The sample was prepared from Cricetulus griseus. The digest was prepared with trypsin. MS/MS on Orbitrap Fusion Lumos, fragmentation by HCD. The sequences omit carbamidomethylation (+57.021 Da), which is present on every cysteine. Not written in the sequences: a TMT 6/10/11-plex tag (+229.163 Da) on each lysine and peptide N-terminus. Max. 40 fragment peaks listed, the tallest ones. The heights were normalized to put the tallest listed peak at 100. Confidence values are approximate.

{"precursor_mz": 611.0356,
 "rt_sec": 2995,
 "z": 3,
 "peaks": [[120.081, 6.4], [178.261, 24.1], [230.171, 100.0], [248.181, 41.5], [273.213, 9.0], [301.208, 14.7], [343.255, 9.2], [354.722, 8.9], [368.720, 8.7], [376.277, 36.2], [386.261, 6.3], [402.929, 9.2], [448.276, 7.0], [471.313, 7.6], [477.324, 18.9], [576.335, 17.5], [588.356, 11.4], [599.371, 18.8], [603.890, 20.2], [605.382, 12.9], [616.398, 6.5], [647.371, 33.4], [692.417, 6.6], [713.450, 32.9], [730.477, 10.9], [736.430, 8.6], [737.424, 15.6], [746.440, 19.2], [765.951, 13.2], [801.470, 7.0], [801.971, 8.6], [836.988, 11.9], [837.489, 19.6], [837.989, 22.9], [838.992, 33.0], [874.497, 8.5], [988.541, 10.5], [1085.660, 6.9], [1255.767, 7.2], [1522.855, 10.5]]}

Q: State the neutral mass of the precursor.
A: 1830.085 Da, where the mass equals 3 times (m/z − 1.00728).

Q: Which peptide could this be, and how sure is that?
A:
#1 AFQAVQNLPTRK - very strong

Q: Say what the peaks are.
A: y1 (376.277), y4 (730.477), y7 (1085.660), y9 (1255.767), y10++ (692.417), y11++ (765.951), b1 (301.208), b2 (448.276), b3 (576.335), b4 (647.371), b5 (746.440), b6 (874.497), b7 (988.541), y3-NH3 (616.398), y4-NH3 (713.450), a1 (273.213), imm(F) (120.081), whole tag (230.171)

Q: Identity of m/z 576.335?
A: m/z 576.335 is labelled b3, which refers to the first 3 residues (AFQ), charge 1+.

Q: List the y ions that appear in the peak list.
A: y1, y4, y7, y9, y10 and y11.